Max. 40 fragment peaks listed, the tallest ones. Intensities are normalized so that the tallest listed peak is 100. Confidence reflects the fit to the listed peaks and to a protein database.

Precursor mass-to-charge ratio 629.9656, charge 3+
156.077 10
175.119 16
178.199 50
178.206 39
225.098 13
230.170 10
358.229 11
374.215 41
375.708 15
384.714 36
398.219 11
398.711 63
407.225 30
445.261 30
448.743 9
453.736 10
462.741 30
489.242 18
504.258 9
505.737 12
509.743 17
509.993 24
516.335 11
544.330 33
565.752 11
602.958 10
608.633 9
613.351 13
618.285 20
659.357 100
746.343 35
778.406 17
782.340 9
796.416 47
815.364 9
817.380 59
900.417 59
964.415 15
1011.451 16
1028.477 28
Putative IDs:
1. [TMT6plex]-QSVN[Deamidated]HQM[Oxidation]AQEDAQR (0.99)
Modified residues: a TMT 6/10/11-plex tag on the N-terminus, deamidation on N4 and oxidation on M7
Molecular formula: C72[13C]4H123N24[15N]O29S
Error: +0.3 ppm
Share of listed intensity explained: 66%
Bond coverage: 12 of 13
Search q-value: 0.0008
Protein: Annexin A7 (Anxa7, Q07076)
Protein's organism: Mus musculus
Measured neutral mass: 1886.875 Da
Matched peaks:
175.119 y(1)
230.170 cleaved tag
358.229 b(1)
374.215 y(3)
398.711 b(5)^2
445.261 b(2)
453.736 b(6)-H2O^2
462.741 b(6)^2
489.242 y(4)
516.335 a(3)
544.330 b(3)
608.633 parent-CH4SO^3
618.285 y(5)
659.357 b(4)
746.343 y(6)
778.406 b(5)-H2O
796.416 b(5)
817.380 y(7)
900.417 y(8)-CH4SO
964.415 y(8)
1028.477 y(9)-CH4SO

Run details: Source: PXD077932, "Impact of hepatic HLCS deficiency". Species: Mus musculus. Recorded for this sample: run type: fraction series; material: liver; genotype: Hlcs floxed; time: 24 h fasted; tmt mix: eGFP-injected control and iCre-injected Hlcs liver knockout; fraction: 19. The sample was digested using trypsin. Measured on Orbitrap Fusion Lumos (HCD).